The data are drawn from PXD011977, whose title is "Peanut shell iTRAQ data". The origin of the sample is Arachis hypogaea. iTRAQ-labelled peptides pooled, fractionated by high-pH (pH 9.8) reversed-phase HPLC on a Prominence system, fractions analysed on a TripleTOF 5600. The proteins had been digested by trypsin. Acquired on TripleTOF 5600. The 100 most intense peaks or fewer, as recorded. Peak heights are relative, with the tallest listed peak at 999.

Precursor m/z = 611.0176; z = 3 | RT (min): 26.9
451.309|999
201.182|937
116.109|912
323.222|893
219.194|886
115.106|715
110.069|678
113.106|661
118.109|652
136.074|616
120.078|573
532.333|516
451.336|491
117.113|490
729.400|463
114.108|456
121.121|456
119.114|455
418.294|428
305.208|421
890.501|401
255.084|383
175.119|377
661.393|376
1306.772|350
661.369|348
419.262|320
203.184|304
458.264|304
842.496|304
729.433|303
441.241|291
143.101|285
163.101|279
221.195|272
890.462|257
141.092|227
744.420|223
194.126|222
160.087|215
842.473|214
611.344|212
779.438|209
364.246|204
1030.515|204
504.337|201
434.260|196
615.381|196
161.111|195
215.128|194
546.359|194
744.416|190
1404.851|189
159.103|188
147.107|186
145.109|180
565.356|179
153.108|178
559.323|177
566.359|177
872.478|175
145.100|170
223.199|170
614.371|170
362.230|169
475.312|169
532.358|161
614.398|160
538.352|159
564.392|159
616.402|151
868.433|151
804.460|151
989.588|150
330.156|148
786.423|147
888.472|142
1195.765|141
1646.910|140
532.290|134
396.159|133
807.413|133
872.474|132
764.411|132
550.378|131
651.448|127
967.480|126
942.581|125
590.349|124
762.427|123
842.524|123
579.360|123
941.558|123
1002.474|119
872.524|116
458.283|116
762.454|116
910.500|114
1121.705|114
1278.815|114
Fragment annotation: y(1) 451.309, y(2) 614.371, y(3) 729.400, y(4) 842.496, y(5) 941.558, b(1) 362.230, b(2) 419.262, b(3) 532.333, b(4) 661.393, b(5) 762.427, b(6) 890.501, b(5)-18 744.420, b(6)-18 872.478, a(3) 504.337, imm(Y) 136.074, reporter 113.106, reporter 114.108, reporter 115.106, reporter 116.109, reporter 117.113, reporter 118.109, reporter 119.114, reporter 121.121
Top hit: [iTRAQ8plex]-GGLETQVLDYK[iTRAQ8plex] (0.95)
PTMs: an iTRAQ 8-plex tag on the N-terminus and an iTRAQ 8-plex tag on K11 | Error: -2.1 ppm | Cleavages seen: 10 of 10 | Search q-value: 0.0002 | Observed mass: 1830.031 Da